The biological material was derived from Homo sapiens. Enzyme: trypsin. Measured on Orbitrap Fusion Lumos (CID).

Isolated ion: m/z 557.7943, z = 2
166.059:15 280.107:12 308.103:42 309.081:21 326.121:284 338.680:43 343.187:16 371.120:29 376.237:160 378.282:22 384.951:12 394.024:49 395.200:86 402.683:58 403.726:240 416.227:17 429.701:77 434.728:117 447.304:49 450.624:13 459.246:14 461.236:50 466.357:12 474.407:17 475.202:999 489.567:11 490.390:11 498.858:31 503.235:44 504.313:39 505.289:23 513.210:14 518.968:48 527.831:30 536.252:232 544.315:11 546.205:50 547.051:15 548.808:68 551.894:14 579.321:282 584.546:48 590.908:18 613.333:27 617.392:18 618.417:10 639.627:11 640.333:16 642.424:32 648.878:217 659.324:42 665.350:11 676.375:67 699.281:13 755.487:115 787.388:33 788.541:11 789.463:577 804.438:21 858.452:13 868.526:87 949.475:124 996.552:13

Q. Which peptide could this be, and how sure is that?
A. (+229.16)-VSYPLC(+57.02)F 0.95

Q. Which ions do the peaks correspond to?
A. 789.463 -> b5, 326.121 -> y2, 579.321 -> b3, 536.252 -> y4, 949.475 -> b6, 548.808 -> prec-H2O 2+, 676.375 -> b4, 461.236 -> internal SYPL, 308.103 -> y2-H2O, 699.281 -> y5

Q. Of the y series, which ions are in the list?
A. y2, y4 and y5.